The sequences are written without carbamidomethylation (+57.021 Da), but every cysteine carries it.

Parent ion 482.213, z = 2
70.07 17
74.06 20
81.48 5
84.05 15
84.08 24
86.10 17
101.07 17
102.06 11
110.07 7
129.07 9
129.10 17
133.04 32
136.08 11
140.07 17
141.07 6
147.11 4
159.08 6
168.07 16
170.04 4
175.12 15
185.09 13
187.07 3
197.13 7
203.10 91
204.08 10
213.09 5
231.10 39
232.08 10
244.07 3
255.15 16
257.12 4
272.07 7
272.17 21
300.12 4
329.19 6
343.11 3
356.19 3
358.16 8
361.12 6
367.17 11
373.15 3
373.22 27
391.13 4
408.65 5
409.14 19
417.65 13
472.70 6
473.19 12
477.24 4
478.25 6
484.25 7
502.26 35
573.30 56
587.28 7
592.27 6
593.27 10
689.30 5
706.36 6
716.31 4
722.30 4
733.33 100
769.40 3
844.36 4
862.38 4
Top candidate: TECAETPR
Probability correct: 0.99
PTMs: only the fixed ones
Elemental formula: C37H62N12O16S
Intensity explained: 64%
Cleavages seen: 7 of 7
Source protein: Serine/threonine-protein phosphatase 5 (Ppp5c, Q60676)
Position in protein: 9-16
Protein's organism: Mus musculus
Annotation: y1 at 175.12 | y2 at 272.17 | y3 at 373.22 | y4 at 502.26 | y5 at 573.30 | y6 at 733.33 | y6(2+) at 367.17 | y7 at 862.38 | b2 at 231.10 | b3 at 391.13 | y2-NH3 at 255.15 | y3-NH3 at 356.19 | y4-H2O at 484.25 | y6-NH3 at 716.31 | y6-H2O(2+) at 358.16 | y7-H2O at 844.36 | b2-H2O at 213.09 | a1 at 74.06 | a2 at 203.10 | internal CA-CO at 204.08 | internal CA at 232.08 | internal ECA-H2O at 343.11 | internal ECA at 361.12 | imm(P) at 70.07 | imm(E-H2O) at 84.05 | imm(E) at 102.06 | imm(C(cam)) at 133.04

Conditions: The sample comes from Mus musculus. Recorded for this sample: material: whole brain; genotype: wild type (Grb2 fl/fl control). Proteins were cut into peptides with trypsin. Precursors were fragmented using HCD; instrument: Q Exactive Plus.